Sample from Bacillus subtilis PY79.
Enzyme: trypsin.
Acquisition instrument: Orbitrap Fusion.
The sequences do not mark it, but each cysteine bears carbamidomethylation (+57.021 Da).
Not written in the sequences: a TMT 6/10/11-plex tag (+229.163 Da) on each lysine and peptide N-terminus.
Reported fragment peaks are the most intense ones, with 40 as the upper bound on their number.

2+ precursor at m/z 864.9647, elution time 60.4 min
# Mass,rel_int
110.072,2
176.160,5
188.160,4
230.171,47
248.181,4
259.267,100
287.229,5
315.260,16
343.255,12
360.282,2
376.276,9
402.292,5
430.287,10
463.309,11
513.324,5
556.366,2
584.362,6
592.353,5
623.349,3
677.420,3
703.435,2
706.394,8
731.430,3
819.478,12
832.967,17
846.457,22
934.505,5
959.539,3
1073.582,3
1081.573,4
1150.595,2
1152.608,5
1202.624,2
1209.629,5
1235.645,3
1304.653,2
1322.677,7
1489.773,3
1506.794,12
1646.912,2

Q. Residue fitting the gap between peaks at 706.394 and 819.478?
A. The gap amounts to 113.084; the matching residue is leucine or isoleucine (L/I) at residue mass 113.084.

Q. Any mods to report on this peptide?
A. Yes: oxidation on M3.

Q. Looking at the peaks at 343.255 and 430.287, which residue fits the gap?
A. They sit 87.032 apart, and that matches serine (S) (residue mass 87.032).

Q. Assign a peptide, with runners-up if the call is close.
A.
- ISM[Oxidation]AFDINESK | high, 99%

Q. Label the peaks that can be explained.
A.
230.171: tag ion
315.260: a1
343.255: b1
376.276: y1
402.292: a2
430.287: b2
463.309: y2
513.324: b3-CH4SO
584.362: b4-CH4SO
592.353: y3
706.394: y4
731.430: b5-CH4SO
819.478: y5
832.967: parent-CH4SO++
846.457: b6-CH4SO
934.505: y6
959.539: b7-CH4SO
1073.582: b8-CH4SO
1081.573: y7
1152.608: y8
1202.624: b9-CH4SO
1235.645: y9-CH4SO
1322.677: y10-CH4SO

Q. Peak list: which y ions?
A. y1, y2, y3, y4, y5, y6, y7 and y8.

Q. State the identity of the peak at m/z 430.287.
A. The peak at m/z 430.287 is b2: the first 2 residues (IS), charge 1+.

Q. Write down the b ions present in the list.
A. b1 and b2.

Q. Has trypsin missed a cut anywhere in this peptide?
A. No site was missed.